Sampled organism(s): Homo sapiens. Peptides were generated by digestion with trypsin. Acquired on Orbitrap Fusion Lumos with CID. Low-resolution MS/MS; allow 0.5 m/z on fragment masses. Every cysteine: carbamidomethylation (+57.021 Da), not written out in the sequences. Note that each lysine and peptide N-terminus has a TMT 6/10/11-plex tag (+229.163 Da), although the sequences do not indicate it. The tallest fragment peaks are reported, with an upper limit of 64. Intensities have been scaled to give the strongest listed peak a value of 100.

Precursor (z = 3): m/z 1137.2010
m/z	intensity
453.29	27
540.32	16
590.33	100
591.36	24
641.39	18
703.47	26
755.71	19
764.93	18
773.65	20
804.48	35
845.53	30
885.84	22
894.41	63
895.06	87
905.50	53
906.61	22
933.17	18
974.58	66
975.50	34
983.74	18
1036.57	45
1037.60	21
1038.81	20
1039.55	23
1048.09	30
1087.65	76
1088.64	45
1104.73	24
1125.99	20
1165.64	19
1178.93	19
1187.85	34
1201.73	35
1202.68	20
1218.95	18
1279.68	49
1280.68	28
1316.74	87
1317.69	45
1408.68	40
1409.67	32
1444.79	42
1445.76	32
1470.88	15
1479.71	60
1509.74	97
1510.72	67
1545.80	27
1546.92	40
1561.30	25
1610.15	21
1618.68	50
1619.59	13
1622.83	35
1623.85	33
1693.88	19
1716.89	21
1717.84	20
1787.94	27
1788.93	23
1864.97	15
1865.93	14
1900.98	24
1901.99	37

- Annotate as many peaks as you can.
  * 453.29 = y3
* 590.33 = y4
* 703.47 = y5
* 804.48 = y6
* 905.50 = y7
* 1036.57 = y8
* 1165.64 = y9
* 1279.68 = y10
* 1408.68 = y11
* 1509.74 = y12
* 755.71 = y12^2
* 1622.83 = y13
* 1693.88 = y14
* 1864.97 = y16
* 933.17 = y16^2
* 983.74 = y17^2
* 1218.95 = y21^2
* 540.32 = b2
* 641.39 = b3
* 845.53 = b5
* 974.58 = b6
* 1087.65 = b7
* 1201.73 = b8
* 1316.74 = b9
* 1444.79 = b10
* 1545.80 = b11
* 773.65 = b11^2
* 1716.89 = b13
* 1787.94 = b14
* 894.41 = b14^2
* 1900.98 = b15
* 1187.85 = b19^2
* 1618.68 = b26^2
* 1178.93 = b19-H2O^2
* 591.36 = y4 M+1
* 906.61 = y7 M+1
* 975.50 = b6 M+1
* 1037.60 = y8 M+1
* 1088.64 = b7 M+1
* 1202.68 = b8 M+1
* 1280.68 = y10 M+1
* 1317.69 = b9 M+1
* 1409.67 = y11 M+1
* 1445.76 = b10 M+1
* 1510.72 = y12 M+1
* 1623.85 = y13 M+1
* 1717.84 = b13 M+1
* 1788.93 = b14 M+1
* 1865.93 = y16 M+1

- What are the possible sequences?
  FYTGFEINDQTGNALTENEMTTIHYDR
Reliability: 99%